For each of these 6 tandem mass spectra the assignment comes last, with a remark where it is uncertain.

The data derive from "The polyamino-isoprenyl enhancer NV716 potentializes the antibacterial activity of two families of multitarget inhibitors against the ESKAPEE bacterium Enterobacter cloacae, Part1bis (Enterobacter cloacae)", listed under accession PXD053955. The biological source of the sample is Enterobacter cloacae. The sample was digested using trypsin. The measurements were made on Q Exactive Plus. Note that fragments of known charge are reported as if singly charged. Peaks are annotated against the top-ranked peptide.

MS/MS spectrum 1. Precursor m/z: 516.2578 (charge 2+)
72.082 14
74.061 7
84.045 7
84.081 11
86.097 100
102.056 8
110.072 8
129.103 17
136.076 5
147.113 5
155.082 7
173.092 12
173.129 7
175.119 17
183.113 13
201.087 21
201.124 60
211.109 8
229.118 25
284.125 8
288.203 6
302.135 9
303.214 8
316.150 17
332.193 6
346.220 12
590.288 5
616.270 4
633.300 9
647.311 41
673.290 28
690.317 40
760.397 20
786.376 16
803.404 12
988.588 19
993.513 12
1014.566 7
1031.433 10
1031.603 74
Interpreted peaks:
V immonium 72.082
E-18 immonium 84.045
L/I immonium 86.097
a1 102.056
y1 175.119
a2 201.124
b2-18 211.109
b2 229.118
y2 346.220
y5-17 616.270
y5 633.300
y6-17 673.290
y6 690.317
y7-17 786.376
y7 803.404
Suggested sequence: EVIGGDDK[+43.0058]R
Estimated confidence: highly likely
Other contenders: n/a

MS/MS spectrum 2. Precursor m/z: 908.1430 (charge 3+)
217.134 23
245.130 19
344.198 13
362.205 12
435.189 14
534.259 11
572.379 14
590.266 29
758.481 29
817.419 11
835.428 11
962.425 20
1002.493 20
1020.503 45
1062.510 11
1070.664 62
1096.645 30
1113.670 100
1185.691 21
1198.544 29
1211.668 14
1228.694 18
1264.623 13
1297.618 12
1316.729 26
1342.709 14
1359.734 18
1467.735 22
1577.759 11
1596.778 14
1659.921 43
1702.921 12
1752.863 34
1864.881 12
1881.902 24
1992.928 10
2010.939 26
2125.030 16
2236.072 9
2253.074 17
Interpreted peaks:
PF-28 internal 217.134
PF internal 245.130
PFV internal 344.198
b4 435.189
b5 534.259
y5 572.379
PFVMD internal 590.266
y7 758.481
b8-18 817.419
b8 835.428
b10-18 1002.493
b10 1020.503
y10-17 1096.645
y10 1113.670
y11-17 1211.668
y11 1228.694
b12 1264.623
y12-17 1342.709
y12 1359.734
y15 1702.921
Suggested sequence: FTGEVSLTGQPFVMDPSK[+43.0058]SVAQLLK
Estimated confidence: about even
Other contenders: n/a

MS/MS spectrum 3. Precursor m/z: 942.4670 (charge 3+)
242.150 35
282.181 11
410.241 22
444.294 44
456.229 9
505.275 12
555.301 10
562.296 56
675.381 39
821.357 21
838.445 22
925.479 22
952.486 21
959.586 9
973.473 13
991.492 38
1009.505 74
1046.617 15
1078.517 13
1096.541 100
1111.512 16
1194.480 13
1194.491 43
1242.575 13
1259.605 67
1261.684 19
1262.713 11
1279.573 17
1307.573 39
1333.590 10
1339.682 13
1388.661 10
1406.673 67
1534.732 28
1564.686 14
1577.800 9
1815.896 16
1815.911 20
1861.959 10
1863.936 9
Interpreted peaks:
b2 242.150
PAL internal 282.181
PALQ internal 410.241
b4-18 456.229
y5 505.275
b5-18 555.301
y6 562.296
y7 675.381
y8 838.445
y9 952.486
b9-18 991.492
b9 1009.505
y11 1096.541
y12-17 1242.575
y12 1259.605
y13-18 1388.661
y13 1406.673
y14 1534.732
b16 1815.896
Suggested sequence: LQMTVYTTAPALQFYSGNYLGGTTAR at M+1
Estimated confidence: highly likely
Other contenders: n/a

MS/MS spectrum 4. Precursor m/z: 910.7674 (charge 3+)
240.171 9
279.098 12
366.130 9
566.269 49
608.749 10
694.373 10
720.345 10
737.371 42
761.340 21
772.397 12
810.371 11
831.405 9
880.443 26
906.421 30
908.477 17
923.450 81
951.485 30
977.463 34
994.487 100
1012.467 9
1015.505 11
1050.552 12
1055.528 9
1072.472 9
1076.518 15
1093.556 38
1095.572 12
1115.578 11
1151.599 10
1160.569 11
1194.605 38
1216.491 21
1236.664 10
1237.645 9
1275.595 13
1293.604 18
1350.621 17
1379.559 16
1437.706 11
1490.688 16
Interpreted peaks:
b11^2 608.749
y8 908.477
b11 1216.491
y12 1236.664
b12 1379.559
Suggested sequence: YPAHYEPGGDEYISGALTEALLM[+15.9949]SK at M+2
Estimated confidence: about even
Other contenders: n/a

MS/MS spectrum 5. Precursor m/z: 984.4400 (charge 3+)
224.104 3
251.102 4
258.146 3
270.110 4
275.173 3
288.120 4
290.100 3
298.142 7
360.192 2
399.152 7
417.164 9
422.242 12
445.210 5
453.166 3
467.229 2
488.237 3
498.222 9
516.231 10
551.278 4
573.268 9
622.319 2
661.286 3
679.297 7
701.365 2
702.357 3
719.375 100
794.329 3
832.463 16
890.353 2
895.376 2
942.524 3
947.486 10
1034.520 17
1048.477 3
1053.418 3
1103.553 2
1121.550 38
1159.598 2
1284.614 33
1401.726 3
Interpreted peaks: no assignments
Suggested sequence: no confident match

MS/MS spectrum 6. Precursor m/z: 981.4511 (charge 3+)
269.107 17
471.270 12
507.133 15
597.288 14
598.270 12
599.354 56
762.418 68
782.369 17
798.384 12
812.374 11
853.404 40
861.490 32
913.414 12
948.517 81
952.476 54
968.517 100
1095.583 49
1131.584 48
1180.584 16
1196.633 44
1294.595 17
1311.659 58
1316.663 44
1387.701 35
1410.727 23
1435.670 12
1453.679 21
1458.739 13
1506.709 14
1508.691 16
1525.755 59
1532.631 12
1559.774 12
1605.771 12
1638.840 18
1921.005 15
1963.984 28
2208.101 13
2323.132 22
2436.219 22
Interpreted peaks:
MH internal 269.107
b4 507.133
y5 599.354
y6 762.418
y7 861.490
y8 948.517
y9 1095.583
y10 1196.633
y11 1311.659
y12 1410.727
y13 1525.755
b13 1532.631
y14 1638.840
y19 2208.101
y20 2323.132
y21 2436.219
Suggested sequence: SC[+47.9847]MHLDTVMTHIDVDTFSVYPEVVR
Estimated confidence: highly likely
Other contenders: n/a